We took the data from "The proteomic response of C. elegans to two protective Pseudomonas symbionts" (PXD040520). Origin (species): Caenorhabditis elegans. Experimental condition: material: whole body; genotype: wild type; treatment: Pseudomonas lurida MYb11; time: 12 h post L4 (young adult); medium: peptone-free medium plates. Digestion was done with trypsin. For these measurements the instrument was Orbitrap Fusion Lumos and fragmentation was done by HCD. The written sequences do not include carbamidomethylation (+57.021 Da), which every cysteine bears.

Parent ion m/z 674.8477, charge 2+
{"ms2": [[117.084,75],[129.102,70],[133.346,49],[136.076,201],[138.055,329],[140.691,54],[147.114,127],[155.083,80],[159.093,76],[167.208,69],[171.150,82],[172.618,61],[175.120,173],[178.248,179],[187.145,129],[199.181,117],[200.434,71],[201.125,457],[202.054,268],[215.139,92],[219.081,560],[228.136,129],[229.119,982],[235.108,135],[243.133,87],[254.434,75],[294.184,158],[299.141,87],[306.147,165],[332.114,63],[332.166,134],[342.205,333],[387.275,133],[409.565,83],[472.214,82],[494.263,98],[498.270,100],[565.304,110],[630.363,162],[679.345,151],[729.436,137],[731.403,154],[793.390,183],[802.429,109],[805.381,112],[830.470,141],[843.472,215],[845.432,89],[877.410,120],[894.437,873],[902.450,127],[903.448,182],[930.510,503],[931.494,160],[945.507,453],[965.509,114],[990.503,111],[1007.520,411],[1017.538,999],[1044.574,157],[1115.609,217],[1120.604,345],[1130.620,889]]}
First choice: AM[+15.9949]LSSNVQDLVR
Confidence in the match: confident, 99%
Formula: C55H97N17O20S
Error: -0.6 ppm
Share of listed intensity explained: 30%
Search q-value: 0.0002
Precursor neutral mass: 1347.681 Da
Fragment matches: 155.083 b2-CH4SO, 175.120 y1, 219.081 b2, 332.166 b3, 387.275 y3, 630.363 y5, 729.436 y6, 843.472 y7, 930.510 y8, 1017.538 y9, 1130.620 y10
Further peaks fit a co-eluting peptide: VEIITNNAAEFK (2+, m/z 674.86): 147.114 y1, 229.119 b2, 294.184 y2, 342.205 b3, 494.263 y4, 565.304 y5, 679.345 y6, 793.390 y7, 894.437 y8, 1007.520 y9, 1120.604 y10